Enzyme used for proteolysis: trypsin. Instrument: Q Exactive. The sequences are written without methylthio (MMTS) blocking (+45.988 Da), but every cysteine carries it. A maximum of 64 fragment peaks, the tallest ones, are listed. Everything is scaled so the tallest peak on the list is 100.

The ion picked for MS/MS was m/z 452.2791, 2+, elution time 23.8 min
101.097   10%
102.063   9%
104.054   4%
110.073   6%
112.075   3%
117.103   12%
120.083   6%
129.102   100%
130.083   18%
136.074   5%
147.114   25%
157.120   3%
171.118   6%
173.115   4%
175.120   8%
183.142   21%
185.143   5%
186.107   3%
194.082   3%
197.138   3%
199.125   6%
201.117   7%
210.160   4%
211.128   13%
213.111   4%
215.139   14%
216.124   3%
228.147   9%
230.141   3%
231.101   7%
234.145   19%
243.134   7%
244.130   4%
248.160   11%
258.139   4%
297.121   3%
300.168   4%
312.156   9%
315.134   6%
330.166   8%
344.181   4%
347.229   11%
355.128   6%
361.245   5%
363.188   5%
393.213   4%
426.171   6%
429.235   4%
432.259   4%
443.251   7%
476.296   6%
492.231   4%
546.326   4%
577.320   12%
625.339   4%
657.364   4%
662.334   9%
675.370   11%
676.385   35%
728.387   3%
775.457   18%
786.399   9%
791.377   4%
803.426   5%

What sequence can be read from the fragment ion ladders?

A precursor at m/z 452.2791 with charge 2+ means a neutral mass of 902.544 Da.

Series: y; read from: C-terminus; start: water plus a proton (19.018):
y1 147.114: +128.096 = K
y2 234.145: +87.031 = S
y3 347.229: +113.084 = L/I
y5 577.320: +230.091 = a gap that fits E + T, or M + V (order open)
y6 676.385: +99.065 = V
y7 775.457: +99.072 = V
The last y ion falls 128.09 short of MH+, which corresponds to K

Sequence with mass gaps: KVV[230.091]LSK. Any L could be I.

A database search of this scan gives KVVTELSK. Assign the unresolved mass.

The gap of 230.091 is TE, calculated 230.090.
The peptide's calculated mass is 902.544 Da.

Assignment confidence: secure, 99%
Ion assignments: y1-H2O (129.102), y1 (147.114), b2-H2O (210.160), y2 (234.145), int VTE-H2O (312.156), int VTE (330.166), int TEL (344.181), y3 (347.229), int VVTE (429.235), int VTEL (443.251), y5 (577.320), y6 (676.385), y7 (775.457)